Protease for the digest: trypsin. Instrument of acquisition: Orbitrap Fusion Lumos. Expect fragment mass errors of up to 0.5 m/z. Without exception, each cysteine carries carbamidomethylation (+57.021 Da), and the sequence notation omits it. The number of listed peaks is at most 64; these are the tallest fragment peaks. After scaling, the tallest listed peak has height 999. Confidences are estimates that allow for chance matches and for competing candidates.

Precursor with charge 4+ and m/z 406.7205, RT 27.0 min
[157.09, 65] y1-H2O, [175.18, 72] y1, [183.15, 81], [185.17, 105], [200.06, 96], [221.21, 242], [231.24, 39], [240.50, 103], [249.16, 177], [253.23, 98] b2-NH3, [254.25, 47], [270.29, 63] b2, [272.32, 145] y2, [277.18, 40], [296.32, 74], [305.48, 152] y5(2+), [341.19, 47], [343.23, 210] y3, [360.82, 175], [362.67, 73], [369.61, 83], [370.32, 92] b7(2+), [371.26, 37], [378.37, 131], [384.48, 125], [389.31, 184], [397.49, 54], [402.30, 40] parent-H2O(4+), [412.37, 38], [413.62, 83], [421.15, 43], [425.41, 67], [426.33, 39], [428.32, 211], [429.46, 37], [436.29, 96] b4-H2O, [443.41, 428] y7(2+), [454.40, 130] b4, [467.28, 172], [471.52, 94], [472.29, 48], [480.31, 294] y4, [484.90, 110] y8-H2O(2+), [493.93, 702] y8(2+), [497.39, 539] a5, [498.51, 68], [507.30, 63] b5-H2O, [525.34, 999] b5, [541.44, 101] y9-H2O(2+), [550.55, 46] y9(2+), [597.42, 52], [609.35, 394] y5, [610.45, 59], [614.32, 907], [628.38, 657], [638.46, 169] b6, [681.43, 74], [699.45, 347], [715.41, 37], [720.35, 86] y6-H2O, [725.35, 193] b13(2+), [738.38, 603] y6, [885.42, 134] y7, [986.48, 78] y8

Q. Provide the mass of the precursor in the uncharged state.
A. 1622.853 Da [(m/z − 1.00728) × 4].

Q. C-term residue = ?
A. Arginine [R].

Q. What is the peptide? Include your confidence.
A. IRPSAITFEEHAPR
Confidence: 0.99

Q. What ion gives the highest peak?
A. The annotation at m/z 525.34 is b5, which stands for the first 5 residues (IRPSA), charge 1+.

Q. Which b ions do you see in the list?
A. b2, b4, b5, b6, b7 and b13.

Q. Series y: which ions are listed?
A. y1, y2, y3, y4, y5, y6, y7, y8 and y9.

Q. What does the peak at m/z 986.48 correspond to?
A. m/z 986.48: y8, the last 8 residues (TFEEHAPR), charge 1+.